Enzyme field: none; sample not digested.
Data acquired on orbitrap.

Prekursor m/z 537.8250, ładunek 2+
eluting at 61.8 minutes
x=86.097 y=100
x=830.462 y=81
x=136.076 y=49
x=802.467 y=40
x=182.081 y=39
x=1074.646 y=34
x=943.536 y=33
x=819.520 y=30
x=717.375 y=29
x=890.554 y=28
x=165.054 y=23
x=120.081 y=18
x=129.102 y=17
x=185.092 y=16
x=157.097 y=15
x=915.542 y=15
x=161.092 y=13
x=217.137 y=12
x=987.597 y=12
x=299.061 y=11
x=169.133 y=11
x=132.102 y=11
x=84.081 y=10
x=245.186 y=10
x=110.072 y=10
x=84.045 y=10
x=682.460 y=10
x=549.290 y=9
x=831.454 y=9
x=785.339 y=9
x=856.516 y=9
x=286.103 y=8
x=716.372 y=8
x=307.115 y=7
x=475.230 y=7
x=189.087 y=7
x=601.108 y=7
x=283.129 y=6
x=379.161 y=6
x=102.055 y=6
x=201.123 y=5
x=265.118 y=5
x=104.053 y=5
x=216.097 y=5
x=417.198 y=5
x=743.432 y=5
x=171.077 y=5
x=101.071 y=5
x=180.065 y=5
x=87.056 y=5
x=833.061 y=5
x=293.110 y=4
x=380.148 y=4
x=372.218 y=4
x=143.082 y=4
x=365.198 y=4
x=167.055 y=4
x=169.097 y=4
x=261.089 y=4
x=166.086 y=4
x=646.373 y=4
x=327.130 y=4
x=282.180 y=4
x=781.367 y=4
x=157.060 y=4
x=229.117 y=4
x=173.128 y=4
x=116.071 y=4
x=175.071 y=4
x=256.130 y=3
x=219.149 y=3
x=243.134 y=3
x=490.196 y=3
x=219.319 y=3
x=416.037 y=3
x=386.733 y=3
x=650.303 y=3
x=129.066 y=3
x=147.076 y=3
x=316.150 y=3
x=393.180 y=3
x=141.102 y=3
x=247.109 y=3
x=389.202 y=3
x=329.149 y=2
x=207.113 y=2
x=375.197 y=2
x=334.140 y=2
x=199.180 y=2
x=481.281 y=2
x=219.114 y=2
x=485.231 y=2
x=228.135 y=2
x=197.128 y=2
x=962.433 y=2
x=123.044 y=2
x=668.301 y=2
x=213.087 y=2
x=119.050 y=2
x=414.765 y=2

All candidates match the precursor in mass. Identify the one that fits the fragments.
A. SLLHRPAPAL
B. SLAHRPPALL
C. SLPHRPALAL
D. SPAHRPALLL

SPAHRPALLL, candidate D. b and y ion matches: 4 for A, 6 for B, 4 for C and 12 for D.

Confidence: firm, 99%
What each peak is:
y1	132.102
y2	245.186
y6	682.460
y7	819.520
y8	890.554
y9	987.597
b2	185.092
b3	256.130
b5	549.290
b7	717.375
b8	830.462
b9	943.536
a2	157.097
a3	228.135
a8	802.467
prec	1074.646
internal PA-28	141.102
internal PA	169.097
internal PAL	282.180
immonium L/I	86.097
immonium H	110.072